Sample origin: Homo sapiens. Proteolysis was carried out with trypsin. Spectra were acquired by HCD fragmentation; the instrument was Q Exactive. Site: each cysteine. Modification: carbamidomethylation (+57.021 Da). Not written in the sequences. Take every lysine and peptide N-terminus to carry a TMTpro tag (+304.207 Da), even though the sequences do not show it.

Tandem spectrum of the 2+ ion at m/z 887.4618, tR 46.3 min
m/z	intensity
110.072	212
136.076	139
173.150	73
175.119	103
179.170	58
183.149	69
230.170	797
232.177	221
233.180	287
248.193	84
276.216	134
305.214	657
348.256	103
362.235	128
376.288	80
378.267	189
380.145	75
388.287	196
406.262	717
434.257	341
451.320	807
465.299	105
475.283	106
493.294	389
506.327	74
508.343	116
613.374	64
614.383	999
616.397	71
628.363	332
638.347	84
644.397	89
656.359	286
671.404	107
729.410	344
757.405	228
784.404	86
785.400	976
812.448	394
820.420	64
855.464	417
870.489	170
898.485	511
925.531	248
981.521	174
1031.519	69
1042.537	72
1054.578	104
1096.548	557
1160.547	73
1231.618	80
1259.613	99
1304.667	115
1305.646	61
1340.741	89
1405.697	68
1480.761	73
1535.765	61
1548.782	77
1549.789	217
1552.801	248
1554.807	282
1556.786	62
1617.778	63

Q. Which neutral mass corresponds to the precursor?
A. First m/z − 1.00728, then × 2: 1772.909 Da.

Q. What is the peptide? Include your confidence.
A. TSYELM[Oxidation]DYK
P(correct): 0.99

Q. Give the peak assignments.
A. 451.320 is y(1) | 614.383 is y(2) | 729.410 is y(3) | 406.262 is b(1) | 493.294 is b(2) | 656.359 is b(3) | 785.400 is b(4) | 898.485 is b(5) | 1160.547 is b(7) | 812.448 is y(4)-CH4SO | 925.531 is y(5)-CH4SO | 1054.578 is y(6)-CH4SO | 1304.667 is y(8)-CH4SO | 475.283 is b(2)-H2O | 638.347 is b(3)-H2O | 981.521 is b(6)-CH4SO | 1096.548 is b(7)-CH4SO | 1259.613 is b(8)-CH4SO | 378.267 is a(1) | 465.299 is a(2) | 628.363 is a(3) | 757.405 is a(4) | 870.489 is a(5) | 855.464 is precursor-CH4SO(2+) | 380.145 is int(SYE) | 136.076 is immonium Y | 305.214 is intact tag

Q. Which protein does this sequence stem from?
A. 26S proteasome non-ATPase regulatory subunit 6 (PSMD6, Q15008), residues 209 to 217.

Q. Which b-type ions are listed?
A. b1, b2, b3, b4, b5 and b7.

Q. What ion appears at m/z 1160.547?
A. At m/z 1160.547 the ion is b(7), which denotes the first 7 residues (TSYELMD), charge 1+.